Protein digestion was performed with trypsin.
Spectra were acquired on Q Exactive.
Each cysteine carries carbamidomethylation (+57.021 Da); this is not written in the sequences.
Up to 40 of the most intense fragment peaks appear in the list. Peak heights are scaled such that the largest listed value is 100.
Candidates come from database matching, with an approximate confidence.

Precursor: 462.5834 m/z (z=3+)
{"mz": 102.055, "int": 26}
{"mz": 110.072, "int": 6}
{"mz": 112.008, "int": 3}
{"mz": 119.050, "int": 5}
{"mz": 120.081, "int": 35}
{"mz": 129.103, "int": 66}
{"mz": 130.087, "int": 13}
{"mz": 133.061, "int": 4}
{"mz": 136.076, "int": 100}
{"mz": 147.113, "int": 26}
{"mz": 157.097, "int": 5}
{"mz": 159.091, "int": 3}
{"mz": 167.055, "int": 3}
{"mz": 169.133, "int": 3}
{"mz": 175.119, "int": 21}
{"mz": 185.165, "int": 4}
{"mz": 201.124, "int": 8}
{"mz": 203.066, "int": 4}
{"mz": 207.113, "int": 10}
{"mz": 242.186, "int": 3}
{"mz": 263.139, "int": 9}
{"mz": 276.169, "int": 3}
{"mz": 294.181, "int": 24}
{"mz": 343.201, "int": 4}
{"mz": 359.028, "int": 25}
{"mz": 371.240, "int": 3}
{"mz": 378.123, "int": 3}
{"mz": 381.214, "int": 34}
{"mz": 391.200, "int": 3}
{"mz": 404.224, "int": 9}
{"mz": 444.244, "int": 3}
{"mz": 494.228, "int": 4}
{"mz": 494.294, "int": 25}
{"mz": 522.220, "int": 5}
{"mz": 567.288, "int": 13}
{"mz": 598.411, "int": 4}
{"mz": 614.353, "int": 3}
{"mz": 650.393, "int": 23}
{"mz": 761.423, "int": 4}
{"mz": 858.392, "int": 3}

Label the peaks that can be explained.
147.113,y1 +K
294.181,y2 +F
381.214,y3 +S
494.294,y4 +L
650.393,y6 +GV
242.186,b2 +LK
444.244,b4 +SD
129.103,y1-H2O
130.087,y1-NH3
276.169,y2-H2O
761.423,y7-H2O
157.097,internal GV
201.124,internal LS
203.066,internal SD
494.228,internal KSDY
102.055,imm E
120.081,imm F
136.076,imm Y

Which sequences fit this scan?
LKSDYEGVLSFK, 99%

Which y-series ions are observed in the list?
y1, y2, y3, y4 and y6.

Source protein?
Lipoprotein (TPE_1998, S5ZPC3, Treponema pedis), residues 372 to 383.

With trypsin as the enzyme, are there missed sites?
1, C-terminal to K2.

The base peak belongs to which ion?
The ion observed at m/z 136.076 is imm Y. It represents the immonium ion of tyrosine.